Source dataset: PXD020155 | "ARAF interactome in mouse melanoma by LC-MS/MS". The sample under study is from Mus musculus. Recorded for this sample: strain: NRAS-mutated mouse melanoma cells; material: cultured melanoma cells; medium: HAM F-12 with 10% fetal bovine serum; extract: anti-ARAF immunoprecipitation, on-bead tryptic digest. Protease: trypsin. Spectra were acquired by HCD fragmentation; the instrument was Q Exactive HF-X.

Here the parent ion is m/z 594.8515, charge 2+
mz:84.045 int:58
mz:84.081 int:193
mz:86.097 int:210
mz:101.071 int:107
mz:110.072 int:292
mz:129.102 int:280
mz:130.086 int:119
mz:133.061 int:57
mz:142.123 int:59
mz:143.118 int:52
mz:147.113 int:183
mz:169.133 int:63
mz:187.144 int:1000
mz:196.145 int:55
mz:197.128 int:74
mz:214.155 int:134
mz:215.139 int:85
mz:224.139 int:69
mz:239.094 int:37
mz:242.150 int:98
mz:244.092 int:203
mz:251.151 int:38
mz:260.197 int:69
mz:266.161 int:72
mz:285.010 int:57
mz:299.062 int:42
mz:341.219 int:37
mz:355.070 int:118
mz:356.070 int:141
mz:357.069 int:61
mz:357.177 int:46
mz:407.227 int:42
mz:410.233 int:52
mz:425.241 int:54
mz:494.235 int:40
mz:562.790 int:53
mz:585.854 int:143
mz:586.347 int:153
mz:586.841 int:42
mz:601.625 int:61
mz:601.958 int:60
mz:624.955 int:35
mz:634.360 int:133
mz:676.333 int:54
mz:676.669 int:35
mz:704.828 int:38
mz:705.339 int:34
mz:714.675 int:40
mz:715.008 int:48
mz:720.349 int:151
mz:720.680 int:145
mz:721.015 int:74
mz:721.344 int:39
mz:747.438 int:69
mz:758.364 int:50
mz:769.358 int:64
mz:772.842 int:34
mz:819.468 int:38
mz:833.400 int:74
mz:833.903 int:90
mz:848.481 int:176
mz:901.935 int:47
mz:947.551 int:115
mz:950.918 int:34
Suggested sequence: QLVTITTREK - 99%
Elemental formula: C51H93N15O17
Calculated monoisotopic mass: 1187.6874 Da
Intensity explained: 34%
Protein: ARF GTPase-activating protein GIT1 (Git1, Q68FF6)
Species: Mus musculus
Residues whose order the peaks leave open: Q1-L2, T6-E9
Peak annotations:
mz:84.045 int:58 ion:imm E-H2O
mz:84.081 int:193 ion:imm K-NH3
mz:86.097 int:210 ion:imm L/I
mz:101.071 int:107 ion:a1
mz:110.072 int:292 ion:unknown
mz:129.102 int:280 ion:y1-H2O
mz:130.086 int:119 ion:y1-NH3
mz:133.061 int:57 ion:unknown
mz:142.123 int:59 ion:unknown
mz:143.118 int:52 ion:unknown
mz:147.113 int:183 ion:y1
mz:169.133 int:63 ion:unknown
mz:187.144 int:1000 ion:unknown
mz:196.145 int:55 ion:unknown
mz:197.128 int:74 ion:unknown
mz:214.155 int:134 ion:a2
mz:215.139 int:85 ion:unknown
mz:224.139 int:69 ion:b2-H2O
mz:239.094 int:37 ion:unknown
mz:242.150 int:98 ion:b2
mz:244.092 int:203 ion:unknown
mz:251.151 int:38 ion:unknown
mz:260.197 int:69 ion:unknown
mz:266.161 int:72 ion:unknown
mz:285.010 int:57 ion:unknown
mz:299.062 int:42 ion:unknown
mz:341.219 int:37 ion:b3
mz:355.070 int:118 ion:unknown
mz:356.070 int:141 ion:unknown
mz:357.069 int:61 ion:unknown
mz:357.177 int:46 ion:unknown
mz:407.227 int:42 ion:unknown
mz:410.233 int:52 ion:unknown
mz:425.241 int:54 ion:b4-NH3
mz:494.235 int:40 ion:unknown
mz:562.790 int:53 ion:unknown
mz:585.854 int:143 ion:precursor-H2O^2
mz:586.347 int:153 ion:unknown
mz:586.841 int:42 ion:unknown
mz:601.625 int:61 ion:unknown
mz:601.958 int:60 ion:unknown
mz:624.955 int:35 ion:unknown
mz:634.360 int:133 ion:y5
mz:676.333 int:54 ion:unknown
mz:676.669 int:35 ion:unknown
mz:704.828 int:38 ion:unknown
mz:705.339 int:34 ion:unknown
mz:714.675 int:40 ion:unknown
mz:715.008 int:48 ion:unknown
mz:720.349 int:151 ion:unknown
mz:720.680 int:145 ion:unknown
mz:721.015 int:74 ion:unknown
mz:721.344 int:39 ion:unknown
mz:747.438 int:69 ion:y6
mz:758.364 int:50 ion:unknown
mz:769.358 int:64 ion:unknown
mz:772.842 int:34 ion:unknown
mz:819.468 int:38 ion:unknown
mz:833.400 int:74 ion:unknown
mz:833.903 int:90 ion:unknown
mz:848.481 int:176 ion:y7
mz:901.935 int:47 ion:unknown
mz:947.551 int:115 ion:y8
mz:950.918 int:34 ion:unknown